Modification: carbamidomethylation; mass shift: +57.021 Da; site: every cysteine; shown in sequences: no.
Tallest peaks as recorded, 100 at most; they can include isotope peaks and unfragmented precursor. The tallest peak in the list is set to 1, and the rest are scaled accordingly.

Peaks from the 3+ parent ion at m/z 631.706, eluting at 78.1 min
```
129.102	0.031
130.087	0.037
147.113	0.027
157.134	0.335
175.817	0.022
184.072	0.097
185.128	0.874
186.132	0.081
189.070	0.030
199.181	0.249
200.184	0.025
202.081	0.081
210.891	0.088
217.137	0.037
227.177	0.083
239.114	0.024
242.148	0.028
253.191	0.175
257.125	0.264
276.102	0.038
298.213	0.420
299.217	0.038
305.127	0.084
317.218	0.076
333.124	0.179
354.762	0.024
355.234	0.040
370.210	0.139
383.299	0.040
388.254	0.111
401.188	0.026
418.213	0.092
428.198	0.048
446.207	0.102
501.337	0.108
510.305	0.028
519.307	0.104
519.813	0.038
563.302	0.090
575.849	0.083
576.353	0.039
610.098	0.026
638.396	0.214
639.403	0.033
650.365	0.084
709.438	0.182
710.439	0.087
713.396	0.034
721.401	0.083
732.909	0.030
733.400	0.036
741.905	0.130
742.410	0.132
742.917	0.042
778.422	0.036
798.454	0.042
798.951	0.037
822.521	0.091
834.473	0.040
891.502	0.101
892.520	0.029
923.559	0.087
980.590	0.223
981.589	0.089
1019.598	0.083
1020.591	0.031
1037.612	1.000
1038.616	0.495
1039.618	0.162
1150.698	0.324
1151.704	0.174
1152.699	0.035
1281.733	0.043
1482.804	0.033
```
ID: IALIGSGMIGGTLAHLAGLK [99%]
Formula: C85H149N23O23S
Calculated mass: 1892.0917 Da
Intensity explained: 81%
Bonds covered: 16 of 19
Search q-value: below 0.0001
Neutral mass: 1892.096 Da
Stretches of unproven order: I1-A2, S6-G7, G18-L19
Peaks accounted for:
129.102	y1-H2O
130.087	y1-NH3
147.113	y1
157.134	a2
184.072	int(GSG-H2O)
185.128	b2
186.132	b2 M+1
189.070	int(GM)
199.181	int(LI-CO)
200.184	int(LI-CO) M+1
202.081	int(GSG)
227.177	int(LI)
242.148	int(LAG)
276.102	int(SGM)
298.213	b3
299.217	b3 M+1
317.218	y3
333.124	int(GSGM)
355.234	int(ALIG)
388.254	y4
501.337	y5
510.305	y11-H2O^2
519.307	y11^2
519.813	y11^2 M+1
575.849	y12^2
576.353	y12^2 M+1
638.396	y6
639.403	y6 M+1
709.438	y7
710.439	y7 M+1
713.396	y15^2
732.909	y16-H2O^2
733.400	y16-NH3^2
741.905	y16^2
742.410	y16^2 M+1
742.917	y16^2 M+2
798.454	y17^2
798.951	y17^2 M+1
822.521	y8
923.559	y9
980.590	y10
981.589	y10 M+1
1019.598	y11-H2O
1037.612	y11
1038.616	y11 M+1
1039.618	y11 M+2
1150.698	y12
1151.704	y12 M+1
1152.699	y12 M+2
1281.733	y13
1482.804	y16

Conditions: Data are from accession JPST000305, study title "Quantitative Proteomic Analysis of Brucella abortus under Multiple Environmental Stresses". Biological source: Brucella abortus. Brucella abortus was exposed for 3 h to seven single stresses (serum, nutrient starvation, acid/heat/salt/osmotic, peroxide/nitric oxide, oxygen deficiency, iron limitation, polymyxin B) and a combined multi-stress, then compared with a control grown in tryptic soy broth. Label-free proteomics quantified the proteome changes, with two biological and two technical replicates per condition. Conditions of this sample: strain: 104-M; material: cells. The sample was digested using trypsin. Data acquired on Q Exactive.